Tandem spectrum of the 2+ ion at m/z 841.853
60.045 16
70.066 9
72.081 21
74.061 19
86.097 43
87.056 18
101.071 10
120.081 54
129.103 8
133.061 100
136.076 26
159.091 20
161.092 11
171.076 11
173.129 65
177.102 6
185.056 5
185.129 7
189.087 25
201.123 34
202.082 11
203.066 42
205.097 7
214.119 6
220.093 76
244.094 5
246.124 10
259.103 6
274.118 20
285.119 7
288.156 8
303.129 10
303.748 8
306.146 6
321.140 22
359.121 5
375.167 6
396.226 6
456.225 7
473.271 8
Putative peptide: TVSWYDNEYGFTSN (moderate, 70%)
Peak assignments:
Imm-S	60.045
Imm-V	72.081
a1+	74.061
Imm-N	87.056
Imm-F	120.081
y1+	133.061
Imm-Y	136.076
Imm-W	159.091
internal TS-CO	161.092
internal TS-H2O	171.076
a2+	173.129
internal GF-CO	177.102
internal TS	189.087
b2+	201.123
y2-H2O+	202.082
y2-NH3+	203.066
internal GF	205.097
y2+	220.093
internal NE	244.094
internal SW-CO	246.124
internal SW	274.118
b3+	288.156
y3-H2O+	303.129
internal GFT	306.146
y3+	321.140
internal DNE	359.121
b4-H2O+	456.225

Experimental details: Organism(s): Fructobacillus tropaeoli. Recorded for this sample: strain: CRL 2034; material: cell-free extract; medium: MRSf; time: 24 h growth; extract: size-exclusion chromatography selenium peak fraction, trypsin digest. Digestion was done with trypsin. These are HCD spectra acquired on Q Exactive HF.